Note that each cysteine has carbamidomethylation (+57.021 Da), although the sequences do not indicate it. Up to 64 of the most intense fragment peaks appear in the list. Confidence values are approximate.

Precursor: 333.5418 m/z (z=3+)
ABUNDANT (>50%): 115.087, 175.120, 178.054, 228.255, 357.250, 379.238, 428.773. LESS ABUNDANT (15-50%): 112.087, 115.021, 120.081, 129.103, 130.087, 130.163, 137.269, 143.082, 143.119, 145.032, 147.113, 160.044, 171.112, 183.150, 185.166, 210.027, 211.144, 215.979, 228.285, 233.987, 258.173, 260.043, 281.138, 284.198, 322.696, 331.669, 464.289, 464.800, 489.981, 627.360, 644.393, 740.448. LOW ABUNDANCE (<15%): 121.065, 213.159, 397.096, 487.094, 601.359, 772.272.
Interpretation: AAVIEALRR
Confidence in the match: 0.99
PTMs: none
Molecular formula: C43H79N15O12
Backbone bonds with an ion: 6 of 8
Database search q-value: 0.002
Measured neutral mass: 997.604 Da
Residues the ladder does not order: A6-R8
Assignments:
379.238  y6++
115.087  a2
428.773  y7++
175.120  y1
464.289  y8++
627.360  y5-NH3
322.696  y5++
284.198  internal-AVI
258.173  y4++
143.082  b2
644.393  y5
112.087  immonium R-NH3
740.448  y6-NH3

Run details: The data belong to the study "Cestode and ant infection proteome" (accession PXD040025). The sample derives from Temnothorax nylanderi. The proteins were cleaved with trypsin. Acquisition details: instrument Q Exactive HF, fragmentation HCD.